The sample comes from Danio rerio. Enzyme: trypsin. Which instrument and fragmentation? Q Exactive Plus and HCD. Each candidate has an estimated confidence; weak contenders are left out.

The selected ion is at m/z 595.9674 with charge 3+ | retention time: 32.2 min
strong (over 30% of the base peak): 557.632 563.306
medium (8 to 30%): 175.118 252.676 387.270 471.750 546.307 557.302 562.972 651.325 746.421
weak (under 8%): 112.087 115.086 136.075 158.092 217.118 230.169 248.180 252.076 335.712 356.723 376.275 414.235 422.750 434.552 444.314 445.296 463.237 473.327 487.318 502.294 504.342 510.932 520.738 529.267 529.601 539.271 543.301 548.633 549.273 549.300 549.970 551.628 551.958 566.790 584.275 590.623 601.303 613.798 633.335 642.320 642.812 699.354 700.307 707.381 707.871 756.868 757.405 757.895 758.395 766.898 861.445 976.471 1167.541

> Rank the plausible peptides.
(tmt)-TRS(ph)RDDLMDLVR
ID confidence: 98%
Next best: none close

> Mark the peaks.
imm R-NH3: 112.087
y_1-NH3: 158.092
y_1: 175.118
whole tag: 230.169
b_4-H3PO4^2: 356.723
y_3: 387.270
b_5-H3PO4^2: 414.235
b_6-H3PO4^2: 471.750
b_2: 487.318
y_4: 502.294
b_6^2: 520.738
p-H3PO4^3: 563.306
y_9^2: 566.790
y_10-H3PO4^2: 601.303
y_5: 633.335
b_9-H3PO4^2: 651.325
b_9^2: 700.307
b_10-H3PO4^2: 707.871
y_6: 746.421
b_11-H3PO4^2: 757.405
y_7: 861.445
y_8: 976.471

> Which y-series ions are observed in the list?
y1, y3, y4, y5, y6, y7, y8 and y9.

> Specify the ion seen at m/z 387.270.
The ion at m/z 387.270 is y_3, corresponding to the last 3 residues (LVR), charge 1+.

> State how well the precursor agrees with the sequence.
The theoretical m/z is 595.9675, which gives an error of -0.2 ppm.

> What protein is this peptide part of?
Lipolysis-stimulated lipoprotein receptor (lsr, A0A0R4IPT5), residues 498 to 509.